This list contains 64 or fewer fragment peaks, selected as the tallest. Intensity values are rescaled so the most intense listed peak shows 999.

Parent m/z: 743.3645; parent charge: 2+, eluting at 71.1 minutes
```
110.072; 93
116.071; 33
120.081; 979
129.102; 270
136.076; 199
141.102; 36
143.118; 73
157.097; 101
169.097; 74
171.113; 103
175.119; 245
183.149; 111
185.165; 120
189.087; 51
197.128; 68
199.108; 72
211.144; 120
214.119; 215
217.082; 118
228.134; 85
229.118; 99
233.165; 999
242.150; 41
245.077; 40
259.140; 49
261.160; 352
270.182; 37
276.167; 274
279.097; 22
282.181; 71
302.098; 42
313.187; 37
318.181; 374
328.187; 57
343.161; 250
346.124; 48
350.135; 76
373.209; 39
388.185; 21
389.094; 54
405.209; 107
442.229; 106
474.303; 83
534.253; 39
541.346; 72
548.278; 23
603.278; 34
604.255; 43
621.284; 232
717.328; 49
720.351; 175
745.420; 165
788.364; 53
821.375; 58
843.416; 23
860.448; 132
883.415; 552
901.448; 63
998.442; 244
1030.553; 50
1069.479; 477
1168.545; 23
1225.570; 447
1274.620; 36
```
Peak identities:
175.119 y1 +R
276.167 y2 +T
405.209 y3 +E
534.253 y4 +E
621.284 y5 +S
720.351 y6 +V
883.415 y7 +Y
998.442 y8 +D
1069.479 y9 +A
1168.545 y10 +V
1225.570 y11 +G
261.160 b2 +FI
318.181 b3 +G
259.140 y2-NH3
388.185 y3-NH3
603.278 y5-H2O
604.255 y5-NH3
233.165 a2
129.102 internal GV-CO
143.118 internal IG-CO
157.097 internal GV
171.113 internal IG
189.087 internal SE-CO
217.082 internal SE
228.134 internal GVA
270.182 internal IGV
279.097 internal DY
343.161 internal GVAD
346.124 internal SEE
350.135 internal ADY
120.081 immonium F
136.076 immonium Y
Peptide call: FIGVADYVSEETR (very high)
PTMs: none
Elemental formula: C66H100N16O23
Theoretical neutral mass: 1484.7147 Da
Precursor mass error: -0.2 ppm
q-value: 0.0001
From protein: Endoplasmic oxidoreductin-1 (ERO1, Q03103)
Residues: 541-553

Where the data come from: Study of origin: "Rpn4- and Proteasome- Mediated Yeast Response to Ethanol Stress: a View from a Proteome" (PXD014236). The specimen is from Saccharomyces cerevisiae. Sample details: medium: YPD. Protease: trypsin. Instrument used: Q Exactive HF.